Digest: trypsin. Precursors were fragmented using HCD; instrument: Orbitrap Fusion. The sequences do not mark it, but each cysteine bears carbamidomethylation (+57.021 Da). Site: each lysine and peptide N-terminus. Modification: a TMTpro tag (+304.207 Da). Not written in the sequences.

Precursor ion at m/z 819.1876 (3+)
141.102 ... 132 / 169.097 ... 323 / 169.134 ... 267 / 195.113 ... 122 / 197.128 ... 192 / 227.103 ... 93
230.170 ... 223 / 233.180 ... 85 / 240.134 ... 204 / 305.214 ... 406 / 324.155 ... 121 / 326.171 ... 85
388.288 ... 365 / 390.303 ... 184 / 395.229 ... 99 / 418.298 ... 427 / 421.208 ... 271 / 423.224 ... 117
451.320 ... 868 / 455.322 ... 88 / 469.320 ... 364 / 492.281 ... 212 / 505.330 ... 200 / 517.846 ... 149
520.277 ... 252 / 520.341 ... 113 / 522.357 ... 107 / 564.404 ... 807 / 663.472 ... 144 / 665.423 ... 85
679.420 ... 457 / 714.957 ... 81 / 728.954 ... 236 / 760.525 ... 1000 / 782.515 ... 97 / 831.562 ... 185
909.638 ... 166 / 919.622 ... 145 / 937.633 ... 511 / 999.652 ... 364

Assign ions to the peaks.
141.102 [int PA-28], 169.097 [int PA], 169.134 [int VP-28], 195.113 [int PP], 197.128 [int VP], 227.103 [int PE], 240.134 [int PAA], 305.214 [intact tag], 324.155 [int PPE], 326.171 [int PEV], 390.303 [a1], 418.298 [b1], 421.208 [int PPPE], 423.224 [int PPEV], 451.320 [y1], 469.320 [b3^2], 505.330 [b2], 517.846 [b4^2], 520.277 [int PPPEV], 520.341 [int SK], 564.404 [y2], 663.472 [y3], 679.420 [b7^2], 728.954 [b8^2], 760.525 [y4], 831.562 [y5], 909.638 [a3], 919.622 [b3-18], 937.633 [b3], 999.652 [y7]

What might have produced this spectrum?
ISKPPPEVPAAPVLK - 0.99

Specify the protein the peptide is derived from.
Gamma-aminobutyric acid receptor subunit alpha-4 (Gabra4, P28471), residues 355 to 369.

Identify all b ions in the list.
b1, b2, b3, b4, b7 and b8.